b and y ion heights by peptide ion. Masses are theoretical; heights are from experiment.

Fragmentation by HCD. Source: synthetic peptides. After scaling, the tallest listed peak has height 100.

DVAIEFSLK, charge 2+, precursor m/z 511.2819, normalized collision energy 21
147.113/1.2 y(1)
215.103/52.1 b(2)
260.197/0.8 y(2)
286.140/22.1 b(3)
347.229/2.1 y(3)
368.716/1.2 y(6)^2
399.224/4.8 b(4)
404.234/6.7 y(7)^2
453.768/1.2 y(8)^2
494.297/5.4 y(4)
528.266/1.4 b(5)
623.340/24.1 y(5)
675.335/0.3 b(6)
736.424/28.1 y(6)
807.461/100.0 y(7)

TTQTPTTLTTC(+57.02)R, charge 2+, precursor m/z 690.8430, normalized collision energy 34
175.119/7.8 y(1)
203.103/8.6 b(2)
331.161/6.7 b(3)
436.197/4.8 y(3)
475.242/9.2 y(8)^2
525.766/3.3 y(9)^2
537.245/11.6 y(4)
650.329/9.4 y(5)
751.377/9.3 y(6)
852.424/10.8 y(7)
949.477/100.0 y(8)
1050.525/20.8 y(9)
1178.583/8.0 y(10)

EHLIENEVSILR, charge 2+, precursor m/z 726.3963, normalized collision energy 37
175.119/23.8 y(1)
267.109/100.0 b(2)
288.203/6.6 y(2)
380.193/56.4 b(3)
401.287/2.0 y(3)
433.206/3.0 b(7)^2
488.319/5.6 y(4)
493.277/3.3 b(4)
587.388/16.9 y(5)
661.875/3.1 y(11)^2
716.430/6.4 y(6)
830.473/25.3 y(7)
959.516/50.7 y(8)
964.473/3.0 b(8)
1072.600/70.1 y(9)
1185.684/64.2 y(10)

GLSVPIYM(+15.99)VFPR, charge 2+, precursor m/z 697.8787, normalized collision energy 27
171.113/11.2 b(2)
175.119/0.6 y(1)
258.145/27.2 b(3)
272.172/6.1 y(2)
357.213/4.4 b(4)
414.707/1.2 y(6)^2
419.240/3.7 y(3)
454.266/0.5 b(5)
471.249/0.3 y(7)^2
518.309/2.2 y(4)
519.776/74.3 y(8)^2
567.350/0.2 b(6)
569.310/6.7 y(9)^2
665.344/3.0 y(5)
828.407/10.0 y(6)
941.491/3.3 y(7)
976.517/0.3 b(9)
1038.544/100.0 y(8)
1137.613/1.5 y(9)
1224.645/2.8 y(10)

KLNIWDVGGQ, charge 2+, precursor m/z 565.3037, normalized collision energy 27
147.076/100.0 y(1)
204.098/56.2 y(2)
242.186/5.1 b(2)
261.119/73.0 y(3)
356.229/8.5 b(3)
360.188/23.1 y(4)
385.713/2.3 b(6)^2
435.248/1.3 b(7)^2
463.758/2.8 b(8)^2
469.313/41.9 b(4)
475.215/23.6 y(5)
492.269/4.1 b(9)^2
655.393/26.4 b(5)
661.294/43.2 y(6)
770.420/29.4 b(6)
774.378/4.8 y(7)
869.488/65.3 b(7)
888.421/1.7 y(8)
926.509/37.5 b(8)
983.531/41.0 b(9)

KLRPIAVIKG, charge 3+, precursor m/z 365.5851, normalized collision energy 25
204.134/30.0 y(2)
242.186/11.1 b(2)
389.769/22.3 b(7)^2
427.285/17.0 y(8)^2
446.311/17.6 b(8)^2
483.827/100.0 y(9)^2
487.324/14.7 y(5)
778.530/19.7 b(7)

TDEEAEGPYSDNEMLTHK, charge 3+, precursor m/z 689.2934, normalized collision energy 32
147.113/15.7 y(1)
217.082/100.0 b(2)
284.172/30.2 y(2)
346.124/34.3 b(3)
385.219/35.3 y(3)
475.167/12.4 b(4)
498.303/19.7 y(4)
546.204/9.9 b(5)
619.280/4.3 y(10)^2
629.344/22.0 y(5)
667.806/39.3 y(11)^2
696.317/47.9 y(12)^2
732.268/8.6 b(7)
758.387/13.0 y(6)
760.838/6.7 y(13)^2
796.357/7.7 y(14)^2
872.429/20.9 y(7)
987.456/27.7 y(8)
1074.488/64.1 y(9)
1237.552/20.3 y(10)
1334.604/17.4 y(11)
1391.626/19.7 y(12)